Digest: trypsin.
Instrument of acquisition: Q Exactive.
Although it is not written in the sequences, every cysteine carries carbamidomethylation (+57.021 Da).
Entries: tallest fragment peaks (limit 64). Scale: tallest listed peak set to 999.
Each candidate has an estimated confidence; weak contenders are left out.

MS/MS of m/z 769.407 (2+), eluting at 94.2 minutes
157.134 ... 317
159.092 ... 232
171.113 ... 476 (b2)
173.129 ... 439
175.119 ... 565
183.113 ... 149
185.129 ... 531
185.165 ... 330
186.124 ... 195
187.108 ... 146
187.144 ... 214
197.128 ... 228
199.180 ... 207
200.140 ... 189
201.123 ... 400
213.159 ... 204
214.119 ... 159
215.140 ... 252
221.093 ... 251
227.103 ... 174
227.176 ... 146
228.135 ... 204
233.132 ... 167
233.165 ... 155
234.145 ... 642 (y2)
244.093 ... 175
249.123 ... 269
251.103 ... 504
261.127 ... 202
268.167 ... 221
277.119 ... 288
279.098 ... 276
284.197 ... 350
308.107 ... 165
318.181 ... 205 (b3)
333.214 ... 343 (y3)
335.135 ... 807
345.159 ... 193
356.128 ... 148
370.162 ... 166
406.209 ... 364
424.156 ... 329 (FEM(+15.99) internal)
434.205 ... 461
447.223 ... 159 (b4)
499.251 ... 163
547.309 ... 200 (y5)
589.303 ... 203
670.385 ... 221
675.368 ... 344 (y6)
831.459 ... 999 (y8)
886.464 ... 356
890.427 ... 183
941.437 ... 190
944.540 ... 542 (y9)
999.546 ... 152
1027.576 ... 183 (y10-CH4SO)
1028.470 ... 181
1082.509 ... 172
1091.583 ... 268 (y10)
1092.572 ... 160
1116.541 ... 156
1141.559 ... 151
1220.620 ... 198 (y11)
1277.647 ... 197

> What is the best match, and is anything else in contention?
1. AVFEM(+15.99)LGVQDVVSK (confidence 99%)

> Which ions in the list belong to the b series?
b2, b3 and b4.

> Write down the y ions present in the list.
y2, y3, y5, y6, y8, y9, y10 and y11.